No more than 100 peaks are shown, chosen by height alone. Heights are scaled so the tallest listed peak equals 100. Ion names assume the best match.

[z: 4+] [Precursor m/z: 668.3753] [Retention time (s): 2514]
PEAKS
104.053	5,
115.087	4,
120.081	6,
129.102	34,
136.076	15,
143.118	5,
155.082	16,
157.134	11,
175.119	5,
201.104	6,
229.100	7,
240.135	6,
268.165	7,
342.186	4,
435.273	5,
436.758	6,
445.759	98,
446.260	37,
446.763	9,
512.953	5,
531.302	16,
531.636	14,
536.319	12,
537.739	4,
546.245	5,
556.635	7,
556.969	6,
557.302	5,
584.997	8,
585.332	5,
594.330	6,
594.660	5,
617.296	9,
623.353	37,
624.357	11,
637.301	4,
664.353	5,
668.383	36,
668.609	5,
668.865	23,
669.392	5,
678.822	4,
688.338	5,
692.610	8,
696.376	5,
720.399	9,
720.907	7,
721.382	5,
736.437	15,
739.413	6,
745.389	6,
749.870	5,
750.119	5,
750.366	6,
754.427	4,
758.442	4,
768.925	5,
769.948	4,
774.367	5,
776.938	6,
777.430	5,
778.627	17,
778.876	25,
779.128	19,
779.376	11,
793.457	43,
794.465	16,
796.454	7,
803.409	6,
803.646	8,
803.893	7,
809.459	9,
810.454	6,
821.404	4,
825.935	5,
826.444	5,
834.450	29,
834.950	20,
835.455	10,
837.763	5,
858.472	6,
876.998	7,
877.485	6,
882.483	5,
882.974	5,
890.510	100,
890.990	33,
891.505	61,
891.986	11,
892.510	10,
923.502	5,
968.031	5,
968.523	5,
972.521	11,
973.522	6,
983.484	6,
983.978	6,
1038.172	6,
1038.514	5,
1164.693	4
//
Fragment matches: 890.510 y(8), 445.759 y(8)^2, 793.457 y(7), 446.260 y(8)^2 isotope, 623.353 y(5), 890.990 b(15)^2, 834.450 b(14)^2, 834.950 b(14)^2 isotope, 155.082 internal-PG, 794.465 y(7) isotope, 736.437 y(6), 536.319 y(4), 624.357 y(5) isotope, 972.521 b(8), 835.455 b(14)^2 2nd isotope, 720.399 b(12)^2, 617.296 b(5), 446.763 y(8)^2 2nd isotope, 556.635 b(14)^3, 720.907 b(12)^2 isotope, 268.165 internal-LPG, 229.100 internal-PM, 556.969 b(14)^3 isotope, 436.758 y(8)-H2O^2, 240.135 b(2)-H2O, 745.389 b(6), 120.081 immonium F, 858.472 b(7), 201.104 internal-PM-CO, 594.330 b(15)^3, 973.522 b(8) isotope, 882.483 b(15)-NH3^2, 104.053 immonium M, 557.302 b(14)^3 2nd isotope, 175.119 y(1), 435.273 y(3), 512.953 b(13)^3, 768.925 b(13)^2, 826.444 b(14)-NH3^2 isotope, 825.935 b(14)-NH3^2, 594.660 b(15)^3 isotope, 696.376 internal-PKLEPM, 968.031 b(17)^2, 342.186 internal-PML
Peptide: KEDMLKLNPKLEPMLPGLSTLFR [0.99]
Mods: none; Formula: C121H204N30O33S2; Theoretical neutral mass: 2669.4649 Da; Precursor mass error: +2.7 ppm; Cleavages seen: 14 of 22; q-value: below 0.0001; Protein: Uncharacterized protein (Amuc_0364, B2UMZ7); Measured neutral mass: 2669.472 Da

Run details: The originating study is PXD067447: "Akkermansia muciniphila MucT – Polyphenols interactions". The sample originates from Akkermansia muciniphila ATCC BAA-835. Sample conditions: strain: MucT (ATCC BAA-835); material: cells; medium: basal medium; treatment: vehicle control; time: 12 h. Digestion was done with trypsin. Fragment spectra were generated by HCD and measured on Orbitrap Exploris 480.